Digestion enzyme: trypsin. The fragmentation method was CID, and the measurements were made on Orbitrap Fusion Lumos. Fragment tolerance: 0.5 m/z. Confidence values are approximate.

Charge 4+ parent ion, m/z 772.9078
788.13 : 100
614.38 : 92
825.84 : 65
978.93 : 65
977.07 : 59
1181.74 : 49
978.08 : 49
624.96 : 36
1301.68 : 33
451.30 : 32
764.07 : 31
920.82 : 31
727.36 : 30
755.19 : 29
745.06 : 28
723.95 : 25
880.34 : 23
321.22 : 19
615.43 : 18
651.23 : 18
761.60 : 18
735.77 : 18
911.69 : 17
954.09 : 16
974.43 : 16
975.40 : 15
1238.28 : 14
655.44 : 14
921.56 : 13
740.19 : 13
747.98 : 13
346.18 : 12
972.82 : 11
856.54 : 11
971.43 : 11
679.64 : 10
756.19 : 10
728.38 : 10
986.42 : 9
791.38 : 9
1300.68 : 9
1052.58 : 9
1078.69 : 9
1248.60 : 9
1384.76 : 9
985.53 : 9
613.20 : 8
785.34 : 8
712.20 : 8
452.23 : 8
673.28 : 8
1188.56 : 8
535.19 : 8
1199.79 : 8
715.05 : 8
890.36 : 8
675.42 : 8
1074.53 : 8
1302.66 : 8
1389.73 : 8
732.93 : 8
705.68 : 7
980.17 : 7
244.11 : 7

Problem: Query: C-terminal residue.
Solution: Lysine (K).

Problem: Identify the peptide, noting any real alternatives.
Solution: [TMTpro]-DRDLVTEDTGVRNEAQEEIYK[TMTpro]
Estimated confidence: 0.99
Close rivals: none in contention

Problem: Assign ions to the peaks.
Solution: b3++ = 346.18, y1 = 451.30, y1 iso1 = 452.23, y2 = 614.38, y2 iso1 = 615.43, b8++ = 624.96, b3-H2O = 673.28, b9++ = 675.42, y3 = 727.36, y3 iso1 = 728.38, b18+++ = 788.13, b19+++ = 825.84, y4 = 856.54, y13++ = 920.82, y14++ = 978.93, y5 = 985.53, b6-H2O = 986.42, b16++ = 1052.58, b18++ = 1181.74, y18++ = 1199.79, b19++ = 1238.28, b8 = 1248.60, b10-NH3 = 1389.73

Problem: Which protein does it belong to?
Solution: Nucleolar GTP-binding protein 2 (GNL2, Q13823), residues 179 to 199.

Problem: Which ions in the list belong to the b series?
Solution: b3, b8, b9, b16, b18 and b19.